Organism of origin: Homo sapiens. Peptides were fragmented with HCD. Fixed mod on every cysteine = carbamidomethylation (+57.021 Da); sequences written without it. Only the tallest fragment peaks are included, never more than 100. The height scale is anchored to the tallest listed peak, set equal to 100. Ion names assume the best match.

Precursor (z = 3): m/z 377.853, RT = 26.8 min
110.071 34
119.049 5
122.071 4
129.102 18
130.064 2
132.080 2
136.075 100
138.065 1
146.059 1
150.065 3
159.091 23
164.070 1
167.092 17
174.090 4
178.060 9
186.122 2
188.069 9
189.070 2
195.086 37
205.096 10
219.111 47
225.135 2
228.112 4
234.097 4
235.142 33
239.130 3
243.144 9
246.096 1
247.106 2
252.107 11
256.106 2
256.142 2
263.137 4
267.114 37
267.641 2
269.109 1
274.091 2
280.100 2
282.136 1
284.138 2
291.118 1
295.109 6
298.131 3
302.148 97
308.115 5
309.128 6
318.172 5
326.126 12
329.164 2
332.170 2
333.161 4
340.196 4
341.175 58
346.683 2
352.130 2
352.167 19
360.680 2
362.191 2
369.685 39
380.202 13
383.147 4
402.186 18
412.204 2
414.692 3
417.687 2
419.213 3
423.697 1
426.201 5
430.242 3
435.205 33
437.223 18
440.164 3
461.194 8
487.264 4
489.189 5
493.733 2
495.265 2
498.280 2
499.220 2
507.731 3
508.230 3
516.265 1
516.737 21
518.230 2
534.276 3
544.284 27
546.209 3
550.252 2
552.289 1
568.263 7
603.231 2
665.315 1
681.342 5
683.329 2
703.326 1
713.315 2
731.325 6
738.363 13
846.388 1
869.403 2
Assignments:
205.096 y1 +W
302.148 y2 +P
430.242 y3 +K
487.264 y4 +G
544.284 y5 +G
681.342 y6 +H
341.175 y6++
738.363 y7 +G
369.685 y7++
869.403 y8 +M
435.205 y8++
516.737 y9++ +Y
263.137 b2 +VY
284.138 y2-H2O
235.142 a2
167.092 internal GH-CO
186.122 internal GK
189.070 internal MG
195.086 internal GH
243.144 internal GGK
252.107 internal GHG
267.114 internal YM-CO
295.109 internal YM
309.128 internal GHGG
326.126 internal MGH
340.196 internal GGKP
352.130 internal YMG
380.202 internal HGGK
383.147 internal MGHG
489.189 internal YMGH
110.071 Imm-H
136.075 Imm-Y
159.091 Imm-W
Possible peptides:
1) VYMGHGGKPW 0.99
Modified residues: none
Calculated monoisotopic mass: 1130.5331 Da
Intensity explained: 70%
Protein's organism: Homo sapiens
Observed mass: 1130.537 Da
Order not shown by the fragments: none